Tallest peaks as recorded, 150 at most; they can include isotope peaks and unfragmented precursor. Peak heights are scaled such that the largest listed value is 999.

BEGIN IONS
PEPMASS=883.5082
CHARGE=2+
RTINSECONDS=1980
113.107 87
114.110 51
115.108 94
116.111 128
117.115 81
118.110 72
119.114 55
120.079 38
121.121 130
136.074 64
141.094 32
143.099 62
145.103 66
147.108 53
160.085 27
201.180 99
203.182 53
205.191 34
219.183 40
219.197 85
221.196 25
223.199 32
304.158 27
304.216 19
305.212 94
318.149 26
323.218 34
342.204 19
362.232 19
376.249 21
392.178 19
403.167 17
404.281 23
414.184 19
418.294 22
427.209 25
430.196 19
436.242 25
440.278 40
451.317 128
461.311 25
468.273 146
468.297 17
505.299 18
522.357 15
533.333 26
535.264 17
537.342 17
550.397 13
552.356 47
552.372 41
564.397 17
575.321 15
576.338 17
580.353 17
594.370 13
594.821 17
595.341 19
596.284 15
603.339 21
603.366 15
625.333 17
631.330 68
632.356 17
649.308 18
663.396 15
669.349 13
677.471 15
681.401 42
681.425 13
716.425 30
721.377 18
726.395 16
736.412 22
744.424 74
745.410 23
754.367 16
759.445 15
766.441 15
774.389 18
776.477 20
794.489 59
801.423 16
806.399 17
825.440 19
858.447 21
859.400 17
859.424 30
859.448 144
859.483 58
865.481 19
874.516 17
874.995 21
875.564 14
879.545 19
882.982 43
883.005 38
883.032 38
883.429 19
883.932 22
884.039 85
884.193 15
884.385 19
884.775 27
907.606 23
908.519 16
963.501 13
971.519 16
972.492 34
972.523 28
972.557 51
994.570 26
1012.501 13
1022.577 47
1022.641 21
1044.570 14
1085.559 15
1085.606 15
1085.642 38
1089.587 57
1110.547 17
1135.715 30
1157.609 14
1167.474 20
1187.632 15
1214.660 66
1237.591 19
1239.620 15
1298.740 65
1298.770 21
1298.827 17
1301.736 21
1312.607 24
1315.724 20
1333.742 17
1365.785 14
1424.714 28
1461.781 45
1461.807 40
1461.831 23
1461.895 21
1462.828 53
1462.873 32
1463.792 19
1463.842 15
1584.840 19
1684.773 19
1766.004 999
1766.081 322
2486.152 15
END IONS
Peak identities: 451.32 [y1 +K[+304.2054]] | 552.37 [y2 +T] | 681.40 [y3 +E] | 794.49 [y4 +I] | 1298.74 [y8] | 468.27 [b1 +[+304.2054]-Y] | 631.33 [b2 +Y] | 744.42 [b3 +I] | 859.45 [b4 +D] | 972.52 [b5 +I] | 1085.61 [b6 +I] | 1214.66 [b7 +E] | 1315.72 [b8 +T] | 663.40 [y3-H2O] | 776.48 [y4-H2O] | 440.28 [a1] | 603.34 [a2] | 716.43 [a3] | 874.52 [prec-H2O++] | 875.00 [prec-NH3++] | 1766.00 [prec] | 392.18 [internal YID] | 136.07 [imm. Y] | 305.21 [cleaved tag] | 113.11 [reporter ion] | 114.11 [reporter ion] | 115.11 [reporter ion] | 116.11 [reporter ion] | 117.12 [reporter ion] | 118.11 [reporter ion] | 119.11 [reporter ion] | 121.12 [reporter ion]
Match: [+304.2054]-YYIDIIETK[+304.2054], 99%
Chemical formula: C69[13C]14H132N16[15N]2O23
Calculated monoisotopic mass: 1765.0123 Da
Precursor mass error: -5.9 ppm
Backbone bonds with an ion: 8 of 8
Precursor neutral mass: 1765.002 Da
Residues whose order the peaks leave open: none

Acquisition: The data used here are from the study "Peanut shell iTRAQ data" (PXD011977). Source organism: Arachis hypogaea. Experimental condition: run type: fraction series; material: shell; extract: high-pH reversed-phase peptide fraction; itraq channels: mixed treatment conditions. The digestion used trypsin. The peptides were measured on TripleTOF 5600.